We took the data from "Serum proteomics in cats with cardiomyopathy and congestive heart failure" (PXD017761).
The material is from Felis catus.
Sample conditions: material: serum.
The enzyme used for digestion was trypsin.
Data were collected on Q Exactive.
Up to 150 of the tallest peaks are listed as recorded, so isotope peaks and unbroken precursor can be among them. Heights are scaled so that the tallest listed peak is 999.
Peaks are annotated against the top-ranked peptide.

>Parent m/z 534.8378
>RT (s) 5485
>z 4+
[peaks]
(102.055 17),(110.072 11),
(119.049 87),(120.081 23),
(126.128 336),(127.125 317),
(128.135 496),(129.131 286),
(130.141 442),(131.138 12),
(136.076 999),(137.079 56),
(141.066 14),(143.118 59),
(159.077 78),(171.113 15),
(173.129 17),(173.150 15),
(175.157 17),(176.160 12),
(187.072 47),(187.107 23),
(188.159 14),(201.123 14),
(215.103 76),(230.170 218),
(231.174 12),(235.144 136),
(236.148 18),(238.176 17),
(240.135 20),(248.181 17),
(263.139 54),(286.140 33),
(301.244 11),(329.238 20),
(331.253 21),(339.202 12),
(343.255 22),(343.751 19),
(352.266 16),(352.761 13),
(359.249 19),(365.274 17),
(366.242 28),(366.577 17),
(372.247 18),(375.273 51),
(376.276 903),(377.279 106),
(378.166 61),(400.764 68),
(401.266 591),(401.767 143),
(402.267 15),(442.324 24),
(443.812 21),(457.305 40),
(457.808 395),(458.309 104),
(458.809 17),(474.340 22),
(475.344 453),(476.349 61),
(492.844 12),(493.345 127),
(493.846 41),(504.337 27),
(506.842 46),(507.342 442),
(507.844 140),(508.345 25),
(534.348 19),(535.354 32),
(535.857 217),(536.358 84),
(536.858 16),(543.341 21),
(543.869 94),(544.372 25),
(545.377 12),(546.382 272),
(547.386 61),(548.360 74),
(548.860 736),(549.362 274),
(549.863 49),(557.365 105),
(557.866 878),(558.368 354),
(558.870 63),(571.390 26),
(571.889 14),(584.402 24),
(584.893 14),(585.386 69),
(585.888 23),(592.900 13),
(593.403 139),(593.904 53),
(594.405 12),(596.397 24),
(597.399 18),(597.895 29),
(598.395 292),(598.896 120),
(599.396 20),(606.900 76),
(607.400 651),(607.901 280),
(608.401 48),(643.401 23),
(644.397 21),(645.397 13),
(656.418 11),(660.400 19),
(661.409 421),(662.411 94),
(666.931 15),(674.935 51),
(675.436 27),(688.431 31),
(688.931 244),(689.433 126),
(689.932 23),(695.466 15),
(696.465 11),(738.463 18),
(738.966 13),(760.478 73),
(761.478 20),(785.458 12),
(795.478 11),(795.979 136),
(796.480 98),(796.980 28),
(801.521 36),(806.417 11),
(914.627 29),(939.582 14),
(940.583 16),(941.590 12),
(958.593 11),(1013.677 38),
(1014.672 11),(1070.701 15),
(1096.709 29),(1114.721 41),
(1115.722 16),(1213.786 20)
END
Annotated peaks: 376.28 (y1 +K[TMT6plex]); 475.34 (y2 +V); 238.18 (y2++); 546.38 (y3 +A); 661.41 (y4 +D); 760.48 (y5 +V); 329.24 (b1 +[TMT6plex]-V); 343.75 (b2++ +K[TMT6plex]); 801.52 (b3 +D); 401.27 (b3++); 457.81 (b4++ +L); 1013.68 (b5 +V); 507.34 (b5++); 1114.72 (b6 +T); 557.87 (b6++); 1213.79 (b7 +V); 607.40 (b7++); 688.93 (b8++ +Y); 738.46 (b9++ +V); 795.98 (b10++ +D); 359.25 (y1-NH3); 643.40 (y4-H2O); 1096.71 (b6-H2O); 548.86 (b6-H2O++); 598.40 (b7-H2O++); 301.24 (a1); 143.12 (internal AV-CO); 159.08 (internal DA-CO); 171.11 (internal AV); 173.13 (internal VT-CO); 187.07 (internal DA); 187.11 (internal VD-CO); 201.12 (internal VT); 215.10 (internal VD); 235.14 (internal VY-CO); 263.14 (internal VY); 286.14 (internal VDA); 378.17 (internal YVD); 136.08 (imm(Y)); 230.17 (whole tag); 126.13 (reporter ion); 127.13 (reporter ion); 128.14 (reporter ion); 129.13 (reporter ion); 130.14 (reporter ion); 131.14 (reporter ion); 137.08 (imm(Y) iso1); 231.17 (whole tag iso1); 236.15 (internal VY-CO iso1); 377.28 (y1 iso1); 401.77 (b3++ iso1); 402.27 (b3++ iso2); 458.31 (b4++ iso1); 458.81 (b4++ iso2); 476.35 (y2 iso1); 507.84 (b5++ iso1); 508.35 (b5++ iso2); 547.39 (y3 iso1); 549.36 (b6-H2O++ iso1); 549.86 (b6-H2O++ iso2); 558.37 (b6++ iso1); 558.87 (b6++ iso2); 598.90 (b7-H2O++ iso1); 599.40 (b7-H2O++ iso2); 607.90 (b7++ iso1); 608.40 (b7++ iso2); 662.41 (y4 iso1); 689.43 (b8++ iso1); 689.93 (b8++ iso2); 738.97 (b9++ iso1); 761.48 (y5 iso1); 796.48 (b10++ iso1); 796.98 (b10++ iso2); 1014.67 (b5 iso1); 1115.72 (b6 iso1)
Rank 1: [TMT6plex]-VK[TMT6plex]DLVTVYVDAVK[TMT6plex] [99%]
PTMs: a TMT 6/10/11-plex tag on the N-terminus, a TMT 6/10/11-plex tag on K2 and a TMT 6/10/11-plex tag on K13 | Chemical formula: C91[13C]12H173N18[15N]3O26 | Mass error: +2.2 ppm | Backbone bonds with an ion: 12 of 12 | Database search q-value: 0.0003 | Protein's organism: Felis catus | Neutral mass: 2135.322 Da | Residues the ladder does not order: none